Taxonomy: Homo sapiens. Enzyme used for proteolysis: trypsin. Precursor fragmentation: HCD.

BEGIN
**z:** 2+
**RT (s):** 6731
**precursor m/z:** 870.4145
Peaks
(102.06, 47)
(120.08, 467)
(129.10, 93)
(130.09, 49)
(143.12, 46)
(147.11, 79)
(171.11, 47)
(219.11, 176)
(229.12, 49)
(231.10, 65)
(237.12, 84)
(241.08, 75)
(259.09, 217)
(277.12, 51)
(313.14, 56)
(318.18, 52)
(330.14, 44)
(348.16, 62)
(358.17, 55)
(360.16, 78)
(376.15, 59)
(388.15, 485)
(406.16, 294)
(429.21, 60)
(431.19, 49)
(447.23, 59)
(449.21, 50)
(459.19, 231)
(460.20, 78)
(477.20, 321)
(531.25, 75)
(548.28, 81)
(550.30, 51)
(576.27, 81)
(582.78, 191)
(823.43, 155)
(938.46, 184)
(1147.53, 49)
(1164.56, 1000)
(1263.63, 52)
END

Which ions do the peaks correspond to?
147.11 y1 +K
550.30 y4 +QQF
823.43 y7 +SSV
938.46 y8 +N[+0.9840]
1164.56 y10 +PE
582.78 y10 2+
1263.63 y11 +V
259.09 b2 +EE
406.16 b3 +F
477.20 b4 +A
576.27 b5 +V
129.10 y1-H2O
130.09 y1-NH3
1147.53 y10-NH3
241.08 b2-H2O
388.15 b3-H2O
459.19 b4-H2O
102.06 a1
231.10 a2
449.21 a4
548.28 a5
143.12 internal-AV-CO
171.11 internal-AV
219.11 internal-FA
277.12 internal-EF
318.18 internal-FAV
330.14 internal-EFA-H2O
348.16 internal-EFA
447.23 internal-EFAV
120.08 imm. F

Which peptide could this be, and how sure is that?
EEFAVPEN[+0.9840]SSVQQFK (99%)

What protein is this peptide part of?
Ubiquilin-1 (UBQLN1, Q9UMX0), residues 48 to 62; number of other genes with the same peptide: 1.

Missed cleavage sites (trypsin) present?
No missed cleavages.

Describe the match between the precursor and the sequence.
Calculated m/z: 870.4098; error: +5.4 ppm.

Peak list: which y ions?
y1, y4, y7, y8, y10 and y11.